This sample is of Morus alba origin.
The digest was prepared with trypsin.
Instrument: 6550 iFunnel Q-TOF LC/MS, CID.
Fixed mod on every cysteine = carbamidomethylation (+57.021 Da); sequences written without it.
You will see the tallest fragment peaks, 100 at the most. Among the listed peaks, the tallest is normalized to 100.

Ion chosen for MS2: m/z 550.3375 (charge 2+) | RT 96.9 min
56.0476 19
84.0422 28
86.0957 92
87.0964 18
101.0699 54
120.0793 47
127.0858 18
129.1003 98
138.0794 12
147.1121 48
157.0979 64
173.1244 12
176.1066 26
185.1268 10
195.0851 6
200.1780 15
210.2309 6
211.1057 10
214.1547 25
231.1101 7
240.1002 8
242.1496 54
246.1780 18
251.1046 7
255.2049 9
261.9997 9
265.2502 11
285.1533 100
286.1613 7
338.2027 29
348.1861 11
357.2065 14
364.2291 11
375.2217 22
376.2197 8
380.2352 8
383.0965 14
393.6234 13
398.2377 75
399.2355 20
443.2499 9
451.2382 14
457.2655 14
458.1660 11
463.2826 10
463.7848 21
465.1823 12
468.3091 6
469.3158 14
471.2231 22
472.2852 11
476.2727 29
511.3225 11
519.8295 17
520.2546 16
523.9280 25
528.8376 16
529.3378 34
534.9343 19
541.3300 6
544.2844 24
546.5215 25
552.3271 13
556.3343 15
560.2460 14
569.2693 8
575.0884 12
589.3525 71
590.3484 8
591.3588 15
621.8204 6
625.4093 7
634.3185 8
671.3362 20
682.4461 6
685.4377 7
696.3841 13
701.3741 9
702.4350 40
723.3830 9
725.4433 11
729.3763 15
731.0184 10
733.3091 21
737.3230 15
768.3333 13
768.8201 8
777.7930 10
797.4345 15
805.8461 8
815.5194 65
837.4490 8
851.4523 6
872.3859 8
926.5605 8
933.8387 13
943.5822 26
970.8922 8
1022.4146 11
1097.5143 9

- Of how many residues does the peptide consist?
  A total of 9 residues.

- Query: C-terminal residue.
  Lysine (K).

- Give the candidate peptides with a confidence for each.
  (+43.01)-IQLLLTEVK
Certainty: fairly confident, 90%

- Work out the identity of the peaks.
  {"b2": 285.15, "a1": 129.10, "imm. L/I": 86.10, "b3": 398.24, "y5": 589.35, "y7": 815.52, "b1": 157.10, "imm. Q": 101.07, "int(QL)": 242.15, "y1": 147.11, "y6": 702.44, "y4": 476.27, "y8": 943.58, "int(QL-CO)": 214.15, "y3": 375.22, "y8-NH3++": 463.78, "y2": 246.18, "int(LLTE)": 457.27, "y3-H2O": 357.21, "b6": 725.44, "b4": 511.32, "y8++": 472.29, "y8-H2O++": 463.28, "int(LTEV)": 443.25, "y8-NH3": 926.56, "p-H2O++": 541.33}

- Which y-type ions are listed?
  y1, y2, y3, y4, y5, y6, y7 and y8.

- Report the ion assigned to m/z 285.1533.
  The annotation at m/z 285.1533 is b2, which stands for the first 2 residues (IQ), charge 1+.